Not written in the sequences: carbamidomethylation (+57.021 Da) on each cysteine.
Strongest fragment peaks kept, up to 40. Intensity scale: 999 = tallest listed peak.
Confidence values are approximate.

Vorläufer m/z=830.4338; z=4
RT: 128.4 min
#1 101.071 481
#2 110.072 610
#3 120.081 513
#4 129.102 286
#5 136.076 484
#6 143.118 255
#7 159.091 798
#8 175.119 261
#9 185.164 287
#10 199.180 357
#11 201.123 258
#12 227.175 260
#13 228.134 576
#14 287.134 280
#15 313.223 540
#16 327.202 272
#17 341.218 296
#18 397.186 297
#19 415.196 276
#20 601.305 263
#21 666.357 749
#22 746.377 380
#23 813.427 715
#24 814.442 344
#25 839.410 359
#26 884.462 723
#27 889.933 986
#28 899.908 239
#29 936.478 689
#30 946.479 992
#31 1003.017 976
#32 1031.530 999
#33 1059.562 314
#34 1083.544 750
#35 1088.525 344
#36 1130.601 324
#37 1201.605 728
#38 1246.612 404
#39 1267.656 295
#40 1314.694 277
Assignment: ASQLTNEKDTLILITADHSHVFAFGGYTLR
Posterior probability: 99%
Elemental formula: C149H232N40O46
Calculated monoisotopic mass: 3317.7044 Da
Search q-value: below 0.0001
From protein: Alkaline phosphatase (Alpi, F8VPQ6)
Location: 361-390
Protein's organism: Mus musculus
Precursor neutral mass: 3317.706 Da
Order not shown by the fragments: A1-Q3, L4-T10, A16-D17, H18-S19, G25-L29
Assigned peaks:
* 1031.530 = y(9)
* 946.479 = y(17)(2+)
* 889.933 = y(16)(2+)
* 1003.017 = y(18)(2+)
* 666.357 = y(6)
* 1201.605 = b(11)
* 884.462 = y(8)
* 813.427 = y(7)
* 110.072 = immonium H
* 120.081 = immonium F
* 136.076 = immonium Y
* 101.071 = immonium Q
* 746.377 = y(13)(2+)
* 839.410 = y(15)(2+)
* 199.180 = internal-LI-CO
* 1088.525 = b(10)
* 1130.601 = y(10)
* 1059.562 = y(19)(2+)
* 1267.656 = y(11)
* 287.134 = b(3)
* 1314.694 = b(12)
* 601.305 = b(11)(2+)
* 175.119 = y(1)
* 227.175 = internal-LI
Apparently also in the isolation window: EVWYFGLQYVDNK, 2+, precursor 830.90. Ions: b(3) 415.196, y(8) 936.478, y(9) 1083.544, y(10) 1246.612

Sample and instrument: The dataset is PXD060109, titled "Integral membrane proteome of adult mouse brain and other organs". Organism(s): Mus musculus. Proteins were subjected to digestion with trypsin.